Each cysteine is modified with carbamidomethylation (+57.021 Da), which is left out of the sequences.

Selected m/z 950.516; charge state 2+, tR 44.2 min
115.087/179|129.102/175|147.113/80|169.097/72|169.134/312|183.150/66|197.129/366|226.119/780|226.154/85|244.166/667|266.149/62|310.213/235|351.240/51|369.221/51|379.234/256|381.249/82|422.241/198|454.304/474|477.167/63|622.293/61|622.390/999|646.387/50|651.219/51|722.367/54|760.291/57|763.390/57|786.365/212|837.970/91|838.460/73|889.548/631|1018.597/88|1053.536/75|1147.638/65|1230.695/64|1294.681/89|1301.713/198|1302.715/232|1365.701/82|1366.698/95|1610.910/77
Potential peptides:
1. PQPVIAM(ox)EEPAVPAPLPK (99%)
Modified residues: oxidation on M7
Monoisotopic mass: 1899.0176 Da
Cleavages seen: 11 of 17
Source protein: Hematopoietic lineage cell-specific protein (HCLS1, P14317)
Neutral mass: 1899.017 Da
Order taken from the database: P1-Q2, P3-V4, P10-V12, P13-A14, P15-L16
Explained peaks: [(129.102, "y1-H2O"), (147.113, "y1"), (169.097, "internal-PA"), (169.134, "internal-PV-CO"), (197.129, "internal-PV"), (226.119, "b2"), (226.154, "y2-H2O"), (244.166, "y2"), (266.149, "internal-PAP"), (310.213, "internal-PVI"), (379.234, "internal-PAPL"), (381.249, "internal-PVIA"), (422.241, "b4"), (454.304, "y4"), (477.167, "internal-AM(ox)EE"), (622.390, "y6"), (837.970, "y16 2+"), (889.548, "y9"), (1018.597, "y10"), (1147.638, "y11"), (1294.681, "y12"), (1301.713, "y13-CH4SO"), (1302.715, "y13-CH4SO iso1"), (1365.701, "y13"), (1366.698, "y13 iso1"), (1610.910, "y16-CH4SO")]

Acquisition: The sample analysed here came from Homo sapiens. How were the ions fragmented? By HCD.